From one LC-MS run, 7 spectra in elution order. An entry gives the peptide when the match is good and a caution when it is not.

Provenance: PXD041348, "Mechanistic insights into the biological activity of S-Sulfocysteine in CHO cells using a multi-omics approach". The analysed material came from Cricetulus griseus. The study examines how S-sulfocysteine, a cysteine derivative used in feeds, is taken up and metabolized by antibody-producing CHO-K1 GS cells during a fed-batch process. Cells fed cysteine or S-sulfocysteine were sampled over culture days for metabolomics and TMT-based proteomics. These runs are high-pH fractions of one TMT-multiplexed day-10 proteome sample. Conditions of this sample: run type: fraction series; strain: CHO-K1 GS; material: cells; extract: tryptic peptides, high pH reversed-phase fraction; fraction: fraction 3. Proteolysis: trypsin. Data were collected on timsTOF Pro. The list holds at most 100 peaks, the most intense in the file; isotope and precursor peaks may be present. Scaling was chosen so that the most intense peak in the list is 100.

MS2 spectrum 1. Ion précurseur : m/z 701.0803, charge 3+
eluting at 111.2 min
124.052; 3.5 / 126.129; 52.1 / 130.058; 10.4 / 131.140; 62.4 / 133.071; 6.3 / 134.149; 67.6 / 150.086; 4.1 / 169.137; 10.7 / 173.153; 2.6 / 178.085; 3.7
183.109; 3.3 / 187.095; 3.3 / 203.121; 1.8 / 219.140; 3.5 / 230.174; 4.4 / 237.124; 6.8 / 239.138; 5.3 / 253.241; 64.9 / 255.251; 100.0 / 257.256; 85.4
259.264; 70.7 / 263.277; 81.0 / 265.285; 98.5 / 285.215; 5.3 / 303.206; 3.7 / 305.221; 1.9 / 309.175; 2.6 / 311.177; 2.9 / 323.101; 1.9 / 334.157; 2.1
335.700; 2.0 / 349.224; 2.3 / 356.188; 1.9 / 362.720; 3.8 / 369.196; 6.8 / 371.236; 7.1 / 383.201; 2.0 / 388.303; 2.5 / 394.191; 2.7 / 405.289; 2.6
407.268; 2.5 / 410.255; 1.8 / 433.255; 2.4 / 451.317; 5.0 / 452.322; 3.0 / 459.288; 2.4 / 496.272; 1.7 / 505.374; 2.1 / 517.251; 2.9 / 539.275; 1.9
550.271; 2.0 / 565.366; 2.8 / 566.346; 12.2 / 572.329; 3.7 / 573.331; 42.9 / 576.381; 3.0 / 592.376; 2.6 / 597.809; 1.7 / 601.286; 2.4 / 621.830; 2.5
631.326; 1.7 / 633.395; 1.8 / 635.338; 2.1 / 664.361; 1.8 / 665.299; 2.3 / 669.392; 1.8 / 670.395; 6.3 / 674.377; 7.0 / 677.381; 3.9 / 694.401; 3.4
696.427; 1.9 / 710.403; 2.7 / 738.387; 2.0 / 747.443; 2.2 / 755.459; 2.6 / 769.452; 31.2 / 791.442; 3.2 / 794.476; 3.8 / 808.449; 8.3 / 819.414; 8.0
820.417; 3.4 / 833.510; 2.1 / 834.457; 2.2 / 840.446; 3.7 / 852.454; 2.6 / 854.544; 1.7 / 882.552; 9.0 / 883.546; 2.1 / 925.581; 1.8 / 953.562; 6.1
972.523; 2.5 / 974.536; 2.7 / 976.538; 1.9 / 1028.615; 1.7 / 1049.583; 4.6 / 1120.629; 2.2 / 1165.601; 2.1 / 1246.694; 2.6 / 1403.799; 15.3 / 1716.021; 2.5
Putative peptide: (tmtpro)-PGNPVLAVQINQDK(tmtpro)
Match confidence: 99%
Alternative assignments: none
Modified residues: a TMTpro tag on the N-terminus and a TMTpro tag on K14 | Theoretical neutral mass: 2100.2188 Da | Cleavages seen: 11 of 13 | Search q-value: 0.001
Interpreted peaks: reporter ion (134.149), reporter ion (131.140), reporter ion (126.129), b3 (573.331), b5 (769.452), y2 (566.346), b6 (882.552), y4 (808.449), b4 (670.395), b7 (953.562), y1 (451.317), y6 (1049.583), y3-NH3 (677.381), y3 (694.401), y1 13C (452.322), b2 (459.288), a7 (925.581), a6 (854.544)

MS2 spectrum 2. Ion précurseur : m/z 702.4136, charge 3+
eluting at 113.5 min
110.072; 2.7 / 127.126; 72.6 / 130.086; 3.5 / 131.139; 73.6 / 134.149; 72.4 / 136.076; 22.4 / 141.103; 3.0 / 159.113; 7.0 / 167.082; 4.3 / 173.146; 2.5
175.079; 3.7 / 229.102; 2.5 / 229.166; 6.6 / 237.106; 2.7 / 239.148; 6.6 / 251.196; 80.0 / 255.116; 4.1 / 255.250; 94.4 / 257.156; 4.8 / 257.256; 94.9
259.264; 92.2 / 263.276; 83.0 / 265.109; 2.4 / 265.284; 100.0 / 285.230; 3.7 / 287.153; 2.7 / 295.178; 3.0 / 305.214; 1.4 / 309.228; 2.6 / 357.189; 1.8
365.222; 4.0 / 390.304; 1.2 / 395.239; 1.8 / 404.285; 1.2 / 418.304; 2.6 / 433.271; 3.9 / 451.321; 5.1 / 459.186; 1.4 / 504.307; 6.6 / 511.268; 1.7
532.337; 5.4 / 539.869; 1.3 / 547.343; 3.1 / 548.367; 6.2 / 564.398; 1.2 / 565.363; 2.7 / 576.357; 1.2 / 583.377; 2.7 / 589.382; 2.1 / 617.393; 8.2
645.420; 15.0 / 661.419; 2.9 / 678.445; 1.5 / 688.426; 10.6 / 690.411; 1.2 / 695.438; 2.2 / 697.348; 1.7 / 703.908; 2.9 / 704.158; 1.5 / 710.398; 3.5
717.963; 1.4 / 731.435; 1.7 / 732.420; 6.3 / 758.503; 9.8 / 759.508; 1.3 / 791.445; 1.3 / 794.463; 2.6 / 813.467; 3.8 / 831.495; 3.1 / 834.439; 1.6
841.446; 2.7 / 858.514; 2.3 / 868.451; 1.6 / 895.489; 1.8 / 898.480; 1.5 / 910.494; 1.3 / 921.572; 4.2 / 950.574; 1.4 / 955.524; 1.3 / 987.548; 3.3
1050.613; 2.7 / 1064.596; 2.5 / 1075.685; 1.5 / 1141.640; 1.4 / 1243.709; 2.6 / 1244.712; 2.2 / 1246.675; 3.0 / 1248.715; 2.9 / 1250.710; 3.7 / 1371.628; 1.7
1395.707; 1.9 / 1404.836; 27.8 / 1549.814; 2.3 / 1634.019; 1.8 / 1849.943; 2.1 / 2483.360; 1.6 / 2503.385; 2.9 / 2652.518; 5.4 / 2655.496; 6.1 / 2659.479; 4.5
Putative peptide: (tmtpro)-QVLLYEPQVNS(-h2o)PK(tmtpro)
Match confidence: 35%
Alternative assignments: none
Interpreted peaks: reporter ion (131.139), reporter ion (127.126), reporter ion (134.149), imm Y (136.076), b3 (645.420), b4 (758.503), y3 (617.393), y2 (548.367), b2 (532.337), y1 (451.321), b5 (921.572), b1 (433.271), y5-NH3 (813.467), b6 (1050.613), y4 (731.435), cleaved tag (305.214), b4 13C (759.508)

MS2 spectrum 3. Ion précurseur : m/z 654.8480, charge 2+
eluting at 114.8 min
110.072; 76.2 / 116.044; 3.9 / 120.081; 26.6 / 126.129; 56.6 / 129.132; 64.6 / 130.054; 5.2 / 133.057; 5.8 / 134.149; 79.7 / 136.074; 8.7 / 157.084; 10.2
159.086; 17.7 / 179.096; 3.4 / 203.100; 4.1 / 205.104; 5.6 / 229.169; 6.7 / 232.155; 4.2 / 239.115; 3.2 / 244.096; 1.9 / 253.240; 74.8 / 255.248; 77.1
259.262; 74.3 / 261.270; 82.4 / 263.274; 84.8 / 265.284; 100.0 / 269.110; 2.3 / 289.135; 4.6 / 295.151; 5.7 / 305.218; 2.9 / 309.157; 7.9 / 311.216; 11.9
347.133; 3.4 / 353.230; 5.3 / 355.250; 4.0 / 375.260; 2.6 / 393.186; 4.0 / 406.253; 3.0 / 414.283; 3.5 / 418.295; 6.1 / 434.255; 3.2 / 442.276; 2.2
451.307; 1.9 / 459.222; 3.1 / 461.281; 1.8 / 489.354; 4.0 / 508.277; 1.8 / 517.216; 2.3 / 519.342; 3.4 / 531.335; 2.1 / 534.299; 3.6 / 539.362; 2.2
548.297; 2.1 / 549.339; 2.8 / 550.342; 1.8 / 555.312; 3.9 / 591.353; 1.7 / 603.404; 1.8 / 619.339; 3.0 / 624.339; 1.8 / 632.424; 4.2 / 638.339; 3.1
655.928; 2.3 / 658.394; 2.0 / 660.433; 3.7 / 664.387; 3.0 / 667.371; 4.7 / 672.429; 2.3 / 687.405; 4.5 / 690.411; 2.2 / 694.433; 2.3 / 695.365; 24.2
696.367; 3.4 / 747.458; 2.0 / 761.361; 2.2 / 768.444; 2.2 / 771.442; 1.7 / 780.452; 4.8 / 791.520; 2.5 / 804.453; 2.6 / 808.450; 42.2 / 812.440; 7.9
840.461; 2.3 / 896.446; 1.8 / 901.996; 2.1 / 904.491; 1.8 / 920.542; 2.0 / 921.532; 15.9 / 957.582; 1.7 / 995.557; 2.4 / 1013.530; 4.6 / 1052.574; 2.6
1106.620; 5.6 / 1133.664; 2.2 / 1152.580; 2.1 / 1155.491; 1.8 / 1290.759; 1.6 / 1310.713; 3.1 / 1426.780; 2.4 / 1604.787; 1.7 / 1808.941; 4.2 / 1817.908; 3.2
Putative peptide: (tmtpro)-EGGFLLMHT
Match confidence: 35%
Alternative assignments: none
Interpreted peaks: reporter ion (134.149), imm H (110.072), reporter ion (129.132), reporter ion (126.129), b5 (808.450), imm F (120.081), b4 (695.365), b6 (921.532), a5 (780.452), a4 (667.371), b4 13C (696.367), y2-H2O (239.115), b1 (434.255), b7 (1052.574), b3 (548.297)

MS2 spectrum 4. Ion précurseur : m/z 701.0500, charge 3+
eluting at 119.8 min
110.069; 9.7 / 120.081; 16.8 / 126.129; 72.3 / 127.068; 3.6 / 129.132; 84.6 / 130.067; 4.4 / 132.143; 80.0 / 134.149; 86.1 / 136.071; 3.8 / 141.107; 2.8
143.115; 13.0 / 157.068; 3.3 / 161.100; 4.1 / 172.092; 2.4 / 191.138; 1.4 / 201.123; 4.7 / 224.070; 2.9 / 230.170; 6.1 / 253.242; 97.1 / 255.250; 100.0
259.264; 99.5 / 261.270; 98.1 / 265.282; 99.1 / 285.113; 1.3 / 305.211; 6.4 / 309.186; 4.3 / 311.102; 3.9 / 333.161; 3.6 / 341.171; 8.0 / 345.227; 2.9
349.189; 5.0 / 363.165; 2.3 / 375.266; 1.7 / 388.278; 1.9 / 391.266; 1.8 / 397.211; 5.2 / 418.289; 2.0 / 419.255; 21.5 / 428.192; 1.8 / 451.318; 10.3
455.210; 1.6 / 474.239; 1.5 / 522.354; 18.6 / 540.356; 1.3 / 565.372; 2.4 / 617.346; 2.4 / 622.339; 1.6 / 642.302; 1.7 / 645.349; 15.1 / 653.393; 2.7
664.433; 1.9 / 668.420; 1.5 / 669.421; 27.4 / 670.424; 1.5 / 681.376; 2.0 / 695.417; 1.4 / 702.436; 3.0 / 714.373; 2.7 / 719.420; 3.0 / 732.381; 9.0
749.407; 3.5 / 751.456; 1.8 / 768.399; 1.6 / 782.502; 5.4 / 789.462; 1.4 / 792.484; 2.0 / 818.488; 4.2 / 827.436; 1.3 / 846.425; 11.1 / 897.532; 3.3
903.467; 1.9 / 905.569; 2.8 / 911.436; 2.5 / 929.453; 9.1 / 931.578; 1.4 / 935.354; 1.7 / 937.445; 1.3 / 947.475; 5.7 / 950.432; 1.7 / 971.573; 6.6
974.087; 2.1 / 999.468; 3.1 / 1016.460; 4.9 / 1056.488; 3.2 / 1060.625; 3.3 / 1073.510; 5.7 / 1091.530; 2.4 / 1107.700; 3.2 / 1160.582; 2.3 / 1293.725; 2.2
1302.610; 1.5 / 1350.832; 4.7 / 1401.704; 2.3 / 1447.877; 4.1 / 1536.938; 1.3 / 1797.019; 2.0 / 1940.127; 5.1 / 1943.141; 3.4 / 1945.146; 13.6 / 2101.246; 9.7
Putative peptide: (tmtpro)-NPESNTSGLDIFAK(tmtpro)
Match confidence: 99%
Alternative assignments: none
Modified residues: a TMTpro tag on the N-terminus and a TMTpro tag on K14 | Theoretical neutral mass: 2100.1348 Da | Cleavages seen: 11 of 13 | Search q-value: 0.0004
Interpreted peaks: reporter ion (134.149), reporter ion (129.132), reporter ion (132.143), reporter ion (126.129), y3 (669.421), b1 (419.255), y2 (522.354), imm F (120.081), b3 (645.349), b5 (846.425), y1 (451.318), b6-H2O (929.453), b4 (732.381), cleaved tag (305.211), b8-H2O (1073.510), b6 (947.475), y4 (782.502), y5 (897.532), b4-H2O (714.373), b8 (1091.530), y3 13C (670.424), b10-NH3 (1302.610)

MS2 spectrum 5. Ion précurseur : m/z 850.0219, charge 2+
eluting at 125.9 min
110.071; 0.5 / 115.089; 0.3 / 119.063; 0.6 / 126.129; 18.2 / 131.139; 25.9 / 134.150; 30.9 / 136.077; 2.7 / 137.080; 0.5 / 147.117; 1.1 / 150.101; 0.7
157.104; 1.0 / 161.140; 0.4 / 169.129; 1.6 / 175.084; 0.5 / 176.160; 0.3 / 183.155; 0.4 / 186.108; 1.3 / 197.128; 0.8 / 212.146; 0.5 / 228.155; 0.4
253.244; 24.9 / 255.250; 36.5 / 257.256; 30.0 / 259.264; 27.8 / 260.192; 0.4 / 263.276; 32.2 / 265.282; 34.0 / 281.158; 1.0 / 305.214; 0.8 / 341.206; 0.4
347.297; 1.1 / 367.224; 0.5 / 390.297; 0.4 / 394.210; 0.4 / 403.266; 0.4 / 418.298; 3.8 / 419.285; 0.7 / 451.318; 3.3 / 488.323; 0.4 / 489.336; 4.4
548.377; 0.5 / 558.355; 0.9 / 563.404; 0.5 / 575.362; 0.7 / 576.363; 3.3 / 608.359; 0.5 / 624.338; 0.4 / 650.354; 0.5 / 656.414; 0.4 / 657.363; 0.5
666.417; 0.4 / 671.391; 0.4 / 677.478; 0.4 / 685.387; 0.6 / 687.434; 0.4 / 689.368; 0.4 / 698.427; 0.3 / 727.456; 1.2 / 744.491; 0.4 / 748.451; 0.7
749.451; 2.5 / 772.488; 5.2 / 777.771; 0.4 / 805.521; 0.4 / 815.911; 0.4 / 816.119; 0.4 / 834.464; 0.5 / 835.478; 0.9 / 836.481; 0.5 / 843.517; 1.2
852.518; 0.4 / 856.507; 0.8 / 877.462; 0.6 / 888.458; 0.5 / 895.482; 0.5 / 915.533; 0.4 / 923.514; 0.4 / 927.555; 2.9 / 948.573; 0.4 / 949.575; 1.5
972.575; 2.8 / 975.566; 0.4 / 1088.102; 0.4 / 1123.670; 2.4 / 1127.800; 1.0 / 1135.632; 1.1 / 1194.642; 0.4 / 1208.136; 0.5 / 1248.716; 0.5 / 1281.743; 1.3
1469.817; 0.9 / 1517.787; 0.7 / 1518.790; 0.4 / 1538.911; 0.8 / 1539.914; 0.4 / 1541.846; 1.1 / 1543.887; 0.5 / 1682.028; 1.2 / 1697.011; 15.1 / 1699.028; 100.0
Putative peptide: (tmtpro)-LASPVAEYLK(tmtpro)
Match confidence: 90%
Alternative assignments: none
Modified residues: a TMTpro tag on the N-terminus and a TMTpro tag on K10 | Theoretical neutral mass: 1698.0213 Da | Cleavages seen: 8 of 9 | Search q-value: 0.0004
Interpreted peaks: precursor (1699.028), reporter ion (134.150), reporter ion (131.139), reporter ion (126.129), b5 (772.488), b2 (489.336), b1 (418.298), y1 (451.318), b3 (576.363), y5 (927.555), b7 (972.575), imm Y (136.077), y7 (1123.670), y9 (1281.743), y3 (727.456), b6 (843.517), b8 (1135.632), b3-H2O (558.355), y4 (856.507), cleaved tag (305.214), imm Y 13C (137.080), a3 (548.377), b9 (1248.716), a1 (390.297), a5 (744.491)

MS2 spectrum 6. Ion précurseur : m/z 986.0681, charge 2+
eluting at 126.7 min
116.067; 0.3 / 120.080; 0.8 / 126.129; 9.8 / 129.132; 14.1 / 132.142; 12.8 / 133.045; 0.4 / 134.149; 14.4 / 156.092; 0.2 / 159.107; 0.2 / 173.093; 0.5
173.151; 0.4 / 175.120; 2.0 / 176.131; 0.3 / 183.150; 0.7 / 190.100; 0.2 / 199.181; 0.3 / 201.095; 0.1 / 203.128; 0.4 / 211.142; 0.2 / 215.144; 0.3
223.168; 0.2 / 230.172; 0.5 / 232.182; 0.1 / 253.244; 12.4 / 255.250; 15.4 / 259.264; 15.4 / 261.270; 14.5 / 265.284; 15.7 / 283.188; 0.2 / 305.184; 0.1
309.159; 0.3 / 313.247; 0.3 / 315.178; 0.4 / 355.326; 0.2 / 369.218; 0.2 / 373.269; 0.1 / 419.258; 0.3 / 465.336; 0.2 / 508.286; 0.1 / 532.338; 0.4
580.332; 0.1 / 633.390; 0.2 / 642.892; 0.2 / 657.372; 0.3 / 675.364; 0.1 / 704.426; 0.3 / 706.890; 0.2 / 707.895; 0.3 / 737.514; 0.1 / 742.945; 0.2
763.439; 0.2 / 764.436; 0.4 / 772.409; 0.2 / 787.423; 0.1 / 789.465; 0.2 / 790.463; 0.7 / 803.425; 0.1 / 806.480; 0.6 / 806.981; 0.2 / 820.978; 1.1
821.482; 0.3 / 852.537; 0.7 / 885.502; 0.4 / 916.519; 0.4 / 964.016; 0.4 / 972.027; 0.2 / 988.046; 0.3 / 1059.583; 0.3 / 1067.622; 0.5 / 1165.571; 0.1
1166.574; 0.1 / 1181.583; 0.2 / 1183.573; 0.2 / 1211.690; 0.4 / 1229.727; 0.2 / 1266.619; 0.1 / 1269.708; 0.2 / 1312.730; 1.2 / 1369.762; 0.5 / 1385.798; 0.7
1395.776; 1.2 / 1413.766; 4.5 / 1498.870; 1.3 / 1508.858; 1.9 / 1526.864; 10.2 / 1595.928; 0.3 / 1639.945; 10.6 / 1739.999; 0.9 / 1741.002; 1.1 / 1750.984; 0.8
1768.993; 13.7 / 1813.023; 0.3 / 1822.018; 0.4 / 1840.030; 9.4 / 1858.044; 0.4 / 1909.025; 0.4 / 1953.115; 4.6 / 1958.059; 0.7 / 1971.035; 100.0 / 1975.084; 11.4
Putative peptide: (tmtpro)-K(tmtpro)DGSASGTTLLEAL
Match confidence: 90%
Alternative assignments: none
Modified residues: a TMTpro tag on the N-terminus and a TMTpro tag on K1 | Theoretical neutral mass: 1970.1181 Da | Cleavages seen: 10 of 13 | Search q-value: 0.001
Interpreted peaks: reporter ion (134.149), reporter ion (129.132), b12 (1768.993), reporter ion (132.142), b11 (1639.945), b10 (1526.864), reporter ion (126.129), b13 (1840.030), b9 (1413.766), b10-H2O (1508.858), a10 (1498.870), b8 (1312.730), b9-H2O (1395.776), a12 (1741.002), b12-H2O (1750.984), b2 (852.537), b5 (1067.622), b13-H2O (1822.018), b7 (1211.690), b1 (737.514)

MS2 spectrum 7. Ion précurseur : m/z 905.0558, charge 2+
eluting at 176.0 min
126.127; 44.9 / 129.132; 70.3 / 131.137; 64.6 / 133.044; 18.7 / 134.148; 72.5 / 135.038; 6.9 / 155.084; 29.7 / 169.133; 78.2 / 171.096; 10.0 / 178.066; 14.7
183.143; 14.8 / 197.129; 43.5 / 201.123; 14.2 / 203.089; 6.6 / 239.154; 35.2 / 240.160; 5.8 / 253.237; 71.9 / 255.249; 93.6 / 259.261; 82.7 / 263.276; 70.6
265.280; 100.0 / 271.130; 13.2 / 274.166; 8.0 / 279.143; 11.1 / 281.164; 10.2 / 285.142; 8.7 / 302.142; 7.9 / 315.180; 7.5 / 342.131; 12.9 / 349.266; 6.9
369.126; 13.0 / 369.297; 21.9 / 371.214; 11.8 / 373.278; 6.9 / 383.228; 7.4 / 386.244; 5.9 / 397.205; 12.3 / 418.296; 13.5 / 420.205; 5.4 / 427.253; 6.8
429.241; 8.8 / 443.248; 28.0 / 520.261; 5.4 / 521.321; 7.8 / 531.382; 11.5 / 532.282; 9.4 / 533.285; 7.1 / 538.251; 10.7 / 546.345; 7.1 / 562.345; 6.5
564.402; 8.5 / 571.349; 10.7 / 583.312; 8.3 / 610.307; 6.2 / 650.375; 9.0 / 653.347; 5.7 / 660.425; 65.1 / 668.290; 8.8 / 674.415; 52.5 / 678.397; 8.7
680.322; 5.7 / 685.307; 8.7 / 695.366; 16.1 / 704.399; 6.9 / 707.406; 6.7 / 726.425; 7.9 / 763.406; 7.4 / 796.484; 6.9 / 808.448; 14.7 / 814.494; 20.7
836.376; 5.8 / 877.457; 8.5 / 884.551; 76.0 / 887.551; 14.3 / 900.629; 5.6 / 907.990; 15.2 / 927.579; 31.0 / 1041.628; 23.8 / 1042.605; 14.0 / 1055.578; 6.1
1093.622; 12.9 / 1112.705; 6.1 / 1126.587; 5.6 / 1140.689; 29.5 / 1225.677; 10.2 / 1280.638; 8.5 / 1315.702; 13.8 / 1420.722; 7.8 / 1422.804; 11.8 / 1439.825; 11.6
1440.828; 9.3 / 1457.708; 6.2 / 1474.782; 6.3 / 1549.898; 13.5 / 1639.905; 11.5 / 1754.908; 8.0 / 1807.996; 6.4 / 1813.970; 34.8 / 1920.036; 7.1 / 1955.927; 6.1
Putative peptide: (tmtpro)-ILEPGLNVLIPVLD
Match confidence: 85%
Alternative assignments: none
Modified residues: a TMTpro tag on the N-terminus | Theoretical neutral mass: 1808.0984 Da | Cleavages seen: 8 of 13 | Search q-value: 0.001
Interpreted peaks: reporter ion (134.148), reporter ion (129.132), b3 (660.425), reporter ion (131.137), reporter ion (126.127), b6 (927.579), b8 (1140.689), y4 (443.248), b7 (1041.628), b5 (814.494), b1 (418.296), b2 (531.382), b5-H2O (796.484)